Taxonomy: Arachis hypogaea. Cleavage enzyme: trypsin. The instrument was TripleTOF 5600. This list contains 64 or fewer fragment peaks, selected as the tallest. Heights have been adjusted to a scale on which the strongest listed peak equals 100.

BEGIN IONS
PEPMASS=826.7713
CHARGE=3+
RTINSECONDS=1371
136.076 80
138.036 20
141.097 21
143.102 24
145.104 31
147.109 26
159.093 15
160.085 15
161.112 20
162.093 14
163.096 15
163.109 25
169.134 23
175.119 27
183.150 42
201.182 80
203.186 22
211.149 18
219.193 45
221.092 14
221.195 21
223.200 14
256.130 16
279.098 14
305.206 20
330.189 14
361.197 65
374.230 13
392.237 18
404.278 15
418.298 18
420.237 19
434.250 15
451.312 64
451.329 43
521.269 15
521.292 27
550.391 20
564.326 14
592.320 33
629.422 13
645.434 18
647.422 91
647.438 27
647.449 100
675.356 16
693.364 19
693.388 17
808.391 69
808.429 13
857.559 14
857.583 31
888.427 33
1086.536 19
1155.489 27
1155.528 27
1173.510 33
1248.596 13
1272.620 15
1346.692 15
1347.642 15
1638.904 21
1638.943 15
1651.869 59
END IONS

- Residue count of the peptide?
  17 residues in total.

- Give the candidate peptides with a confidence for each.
  [iTRAQ8plex]-SEATN[Deamidated]YDSVYGEPIPVK[iTRAQ8plex], secure, 99%

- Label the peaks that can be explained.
  136.076 is imm(Y); 392.237 is b1; 451.312 is y1; 521.292 is b2; 550.391 is y2; 564.326 is a3; 592.320 is b3; 629.422 is y3-H2O; 647.438 is y3; 675.356 is b4-H2O; 693.364 is b4; 808.391 is b5; 857.583 is y5; 1155.528 is b8-H2O; 1173.510 is b8

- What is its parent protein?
  Proteasome subunit alpha type (Ahy_A10g047187, A0A445B1X8), residues 94 to 110 (not unique: other genes encoding it, 2).